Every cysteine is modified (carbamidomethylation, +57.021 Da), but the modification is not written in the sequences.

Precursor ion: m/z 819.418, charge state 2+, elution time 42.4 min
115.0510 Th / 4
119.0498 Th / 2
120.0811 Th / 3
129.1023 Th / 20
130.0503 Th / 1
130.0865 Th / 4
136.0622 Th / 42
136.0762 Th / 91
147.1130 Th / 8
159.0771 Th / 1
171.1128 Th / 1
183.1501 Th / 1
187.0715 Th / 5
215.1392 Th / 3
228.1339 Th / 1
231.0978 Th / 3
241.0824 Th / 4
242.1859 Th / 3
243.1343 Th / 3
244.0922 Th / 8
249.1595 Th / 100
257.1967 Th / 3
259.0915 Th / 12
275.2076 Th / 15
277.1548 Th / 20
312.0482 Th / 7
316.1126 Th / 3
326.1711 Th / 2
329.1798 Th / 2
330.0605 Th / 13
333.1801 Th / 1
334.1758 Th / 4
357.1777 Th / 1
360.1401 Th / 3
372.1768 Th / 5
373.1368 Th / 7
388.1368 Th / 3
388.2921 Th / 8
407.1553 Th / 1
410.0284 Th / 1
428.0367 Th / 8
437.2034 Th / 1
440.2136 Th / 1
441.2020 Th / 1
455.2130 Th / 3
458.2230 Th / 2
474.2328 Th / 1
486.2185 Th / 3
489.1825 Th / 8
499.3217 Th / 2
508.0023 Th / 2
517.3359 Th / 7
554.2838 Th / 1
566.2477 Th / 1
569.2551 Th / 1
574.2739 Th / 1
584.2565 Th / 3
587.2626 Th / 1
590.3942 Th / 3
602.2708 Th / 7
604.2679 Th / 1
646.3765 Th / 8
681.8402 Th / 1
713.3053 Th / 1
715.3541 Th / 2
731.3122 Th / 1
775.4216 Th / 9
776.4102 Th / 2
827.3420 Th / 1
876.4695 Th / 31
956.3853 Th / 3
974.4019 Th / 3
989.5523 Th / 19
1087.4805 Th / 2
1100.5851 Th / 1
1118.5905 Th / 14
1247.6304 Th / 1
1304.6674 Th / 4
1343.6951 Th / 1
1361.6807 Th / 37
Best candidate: YLGGEELTEEEIKK
Certainty: 0.99
Modified residues: none
Molecular formula: C72H116N16O27
Calculated monoisotopic mass: 1636.8196 Da
Backbone bonds with an ion: 12 of 13
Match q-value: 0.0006
Order not fixed by the main ion series: Y1-L2
Peak identities: internal-GG at 115.0510, y1-H2O at 129.1023, y1-NH3 at 130.0865, Y immonium at 136.0762, y1 at 147.1130, internal-GE-CO at 159.0771, internal-LG at 171.1128, internal-GE at 187.0715, internal-LT at 215.1392, internal-LGG at 228.1339, internal-TE at 231.0978, internal-EE-H2O at 241.0824, internal-IK at 242.1859, internal-EL at 243.1343, internal-GGE at 244.0922, a2 at 249.1595, y2-H2O at 257.1967, internal-EE at 259.0915, y2 at 275.2076, b2 at 277.1548, internal-GEE at 316.1126, b3 at 334.1758, internal-LGGE at 357.1777, internal-TEE at 360.1401, internal-EEL at 372.1768, internal-GGEE at 373.1368, internal-EEE at 388.1368, y3 at 388.2921, internal-TEEE at 489.1825, y4-H2O at 499.3217, y4 at 517.3359, y5 at 646.3765, y6 at 775.4216, y7 at 876.4695, y8 at 989.5523, y9-H2O at 1100.5851, y9 at 1118.5905, y10 at 1247.6304, y11 at 1304.6674, y12 at 1361.6807

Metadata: Phosphopeptide enrichment by HAMMOC; proteomics LC-MS/MS processed with MaxQuant. Digestion: trypsin.